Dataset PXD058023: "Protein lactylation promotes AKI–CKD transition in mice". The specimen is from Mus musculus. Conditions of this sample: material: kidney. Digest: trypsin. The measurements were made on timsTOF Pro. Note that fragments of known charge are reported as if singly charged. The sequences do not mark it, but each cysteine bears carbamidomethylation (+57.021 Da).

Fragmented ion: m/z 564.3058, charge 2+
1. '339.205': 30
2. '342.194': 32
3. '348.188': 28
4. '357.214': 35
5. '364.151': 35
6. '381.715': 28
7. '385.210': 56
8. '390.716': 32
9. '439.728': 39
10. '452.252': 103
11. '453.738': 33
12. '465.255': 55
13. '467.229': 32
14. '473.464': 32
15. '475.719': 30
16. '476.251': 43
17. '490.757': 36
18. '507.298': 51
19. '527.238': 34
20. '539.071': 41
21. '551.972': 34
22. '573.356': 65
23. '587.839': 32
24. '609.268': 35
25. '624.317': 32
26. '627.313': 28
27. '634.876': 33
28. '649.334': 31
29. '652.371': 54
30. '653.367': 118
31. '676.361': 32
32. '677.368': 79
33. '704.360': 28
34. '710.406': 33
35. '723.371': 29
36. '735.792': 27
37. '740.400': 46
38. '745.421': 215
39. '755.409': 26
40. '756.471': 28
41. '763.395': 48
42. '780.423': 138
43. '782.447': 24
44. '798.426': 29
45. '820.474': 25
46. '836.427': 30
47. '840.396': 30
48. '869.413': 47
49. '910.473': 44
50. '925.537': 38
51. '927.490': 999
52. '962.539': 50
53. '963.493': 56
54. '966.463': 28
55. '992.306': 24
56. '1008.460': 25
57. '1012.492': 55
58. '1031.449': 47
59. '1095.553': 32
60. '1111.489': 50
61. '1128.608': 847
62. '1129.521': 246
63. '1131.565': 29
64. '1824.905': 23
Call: SIFQK[Lactyl]YAAK (prob. 75%)
Precursor neutral mass: 1126.597 Da
Peaks accounted for: {"y7": 927.490, "y6": 780.423, "y4": 452.252, "b8-H2O": 963.493, "y5": 652.371, "y6-NH3": 763.395, "b7": 910.473, "b4": 476.251, "y6 2+": 390.716, "b5": 676.361, "b3": 348.188}